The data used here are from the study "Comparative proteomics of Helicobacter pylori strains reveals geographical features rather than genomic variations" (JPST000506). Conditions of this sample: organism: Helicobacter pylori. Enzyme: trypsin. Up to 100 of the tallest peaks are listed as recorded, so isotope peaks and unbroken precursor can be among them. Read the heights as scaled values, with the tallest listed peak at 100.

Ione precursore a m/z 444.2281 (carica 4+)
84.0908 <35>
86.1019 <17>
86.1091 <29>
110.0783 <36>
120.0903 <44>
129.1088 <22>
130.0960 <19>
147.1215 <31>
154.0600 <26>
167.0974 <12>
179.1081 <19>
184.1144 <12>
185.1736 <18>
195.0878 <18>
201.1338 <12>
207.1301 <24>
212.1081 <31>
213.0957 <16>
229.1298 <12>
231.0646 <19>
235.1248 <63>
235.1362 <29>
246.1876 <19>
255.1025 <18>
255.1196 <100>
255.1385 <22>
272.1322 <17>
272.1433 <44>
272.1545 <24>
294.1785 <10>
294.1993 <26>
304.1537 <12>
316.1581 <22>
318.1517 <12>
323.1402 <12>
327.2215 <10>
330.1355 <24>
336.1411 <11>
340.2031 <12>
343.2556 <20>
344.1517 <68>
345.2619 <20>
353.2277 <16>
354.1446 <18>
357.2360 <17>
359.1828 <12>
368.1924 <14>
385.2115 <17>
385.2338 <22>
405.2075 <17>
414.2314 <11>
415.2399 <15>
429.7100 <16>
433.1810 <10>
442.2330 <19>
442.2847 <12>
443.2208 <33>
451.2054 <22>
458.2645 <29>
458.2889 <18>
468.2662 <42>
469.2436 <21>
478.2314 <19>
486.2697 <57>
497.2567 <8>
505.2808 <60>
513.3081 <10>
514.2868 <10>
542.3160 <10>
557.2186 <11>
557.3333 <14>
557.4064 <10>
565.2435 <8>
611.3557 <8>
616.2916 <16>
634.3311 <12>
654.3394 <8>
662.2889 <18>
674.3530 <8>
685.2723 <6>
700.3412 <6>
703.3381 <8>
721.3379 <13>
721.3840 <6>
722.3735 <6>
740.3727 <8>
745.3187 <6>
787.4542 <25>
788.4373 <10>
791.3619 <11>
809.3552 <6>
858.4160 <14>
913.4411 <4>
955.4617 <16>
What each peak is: b4-NH3++ at 235.1248, b2+ at 272.1322, y2+ at 294.1785, b3-NH3+ at 368.1924, y7++ at 429.7100, b4-NH3+ at 469.2436, y8++ at 478.2314, b4+ at 486.2697, y4+ at 505.2808, y5+ at 634.3311, y6-H2O+ at 703.3381, y6+ at 721.3379, y7+ at 858.4160, y8+ at 955.4617
Candidate peptides:
  DRLTVSM[+15.9949]PHSEPNFK 0.99
Mods: oxidation on M7
Elemental formula: C76H120N22O25S
Matched intensity: 18%
Species: Helicobacter pylori
Precursor neutral mass: 1772.883 Da
Stretches of unproven order: D1-R2, L3-T4, V5-M7, P12-N13, F14-K15